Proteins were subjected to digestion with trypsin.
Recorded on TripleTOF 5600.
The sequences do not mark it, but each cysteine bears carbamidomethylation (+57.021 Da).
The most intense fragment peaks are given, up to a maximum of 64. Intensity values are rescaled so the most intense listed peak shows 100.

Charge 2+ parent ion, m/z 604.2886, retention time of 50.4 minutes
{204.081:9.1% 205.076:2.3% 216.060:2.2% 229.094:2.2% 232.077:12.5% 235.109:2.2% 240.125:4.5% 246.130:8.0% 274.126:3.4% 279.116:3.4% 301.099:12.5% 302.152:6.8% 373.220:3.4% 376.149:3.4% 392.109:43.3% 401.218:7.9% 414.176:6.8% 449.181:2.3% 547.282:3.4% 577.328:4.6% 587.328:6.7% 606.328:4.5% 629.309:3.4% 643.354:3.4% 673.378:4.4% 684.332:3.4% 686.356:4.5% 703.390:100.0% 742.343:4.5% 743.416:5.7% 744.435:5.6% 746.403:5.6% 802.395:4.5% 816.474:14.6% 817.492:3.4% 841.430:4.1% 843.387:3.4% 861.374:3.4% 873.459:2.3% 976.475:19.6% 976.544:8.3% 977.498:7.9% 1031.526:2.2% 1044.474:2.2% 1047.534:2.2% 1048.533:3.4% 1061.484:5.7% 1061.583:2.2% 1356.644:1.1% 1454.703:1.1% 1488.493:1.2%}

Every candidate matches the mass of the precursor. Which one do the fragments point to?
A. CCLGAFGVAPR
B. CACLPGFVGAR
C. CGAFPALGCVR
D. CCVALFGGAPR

B, sequence CACLPGFVGAR. Matched b and y ions per candidate: 1 for A, 6 for B, 1 for C and 1 for D.

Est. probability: 0.99
Peak identities: 204.081 a2, 232.077 b2, 302.152 PGF internal, 392.109 b3, 401.218 PGFV internal, 606.328 y6, 686.356 y7-NH3, 703.390 y7, 816.474 y8, 1047.534 y10